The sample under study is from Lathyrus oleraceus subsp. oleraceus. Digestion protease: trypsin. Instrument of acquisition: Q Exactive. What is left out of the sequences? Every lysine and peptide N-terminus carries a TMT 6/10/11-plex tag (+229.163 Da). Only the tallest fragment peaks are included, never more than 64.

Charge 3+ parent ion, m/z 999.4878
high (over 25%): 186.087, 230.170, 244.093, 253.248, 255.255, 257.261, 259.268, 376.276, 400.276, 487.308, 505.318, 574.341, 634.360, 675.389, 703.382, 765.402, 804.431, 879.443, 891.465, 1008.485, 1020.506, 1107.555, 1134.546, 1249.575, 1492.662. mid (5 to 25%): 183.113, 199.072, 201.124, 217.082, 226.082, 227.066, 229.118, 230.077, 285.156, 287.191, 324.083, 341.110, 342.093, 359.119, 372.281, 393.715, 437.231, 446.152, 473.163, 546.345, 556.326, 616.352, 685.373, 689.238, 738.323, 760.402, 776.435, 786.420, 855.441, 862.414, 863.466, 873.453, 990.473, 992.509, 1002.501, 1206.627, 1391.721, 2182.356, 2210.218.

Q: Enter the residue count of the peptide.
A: 23 residues in total.

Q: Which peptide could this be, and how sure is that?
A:
* GISSETSENDQDIGQVVENMEEK	99%

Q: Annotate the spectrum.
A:
183.113 IS-H2O internal
186.087 GQ internal
199.072 SE-H2O internal
201.124 IS internal
217.082 SE internal
226.082 EN-H2O internal
229.118 DI internal
230.077 ND internal
230.170 intact tag
244.093 EN internal
285.156 GQV internal
287.191 b(1)
341.110 END-H2O internal
359.119 END internal
372.281 a(2)
376.276 y(1)
400.276 b(2)
446.152 SEND internal
473.163 NDQD internal
487.308 b(3)
505.318 y(2)
546.345 a(4)
556.326 b(4)-H2O
574.341 b(4)
616.352 y(3)-H2O
634.360 y(3)
675.389 a(5)
685.373 b(5)-H2O
703.382 b(5)
765.402 y(4)
776.435 a(6)
786.420 b(6)-H2O
804.431 b(6)
862.414 y(5)-NH3
863.466 a(7)
873.453 b(7)-H2O
879.443 y(5)
891.465 b(7)
990.473 y(6)-H2O
992.509 a(8)
1002.501 b(8)-H2O
1008.485 y(6)
1020.506 b(8)
1107.555 y(7)
1134.546 b(9)
1206.627 y(8)
1249.575 b(10)
1492.662 b(12)

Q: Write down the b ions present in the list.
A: b1, b2, b3, b4, b5, b6, b7, b8, b9, b10 and b12.

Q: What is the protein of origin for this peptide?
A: Transmembrane protein (KIW84_061411, A0A9D4W477, Pisum sativum), residues 256 to 278.

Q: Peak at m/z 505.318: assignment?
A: The peak at m/z 505.318 comes from y(2), that is, the last 2 residues (EK), charge 1+.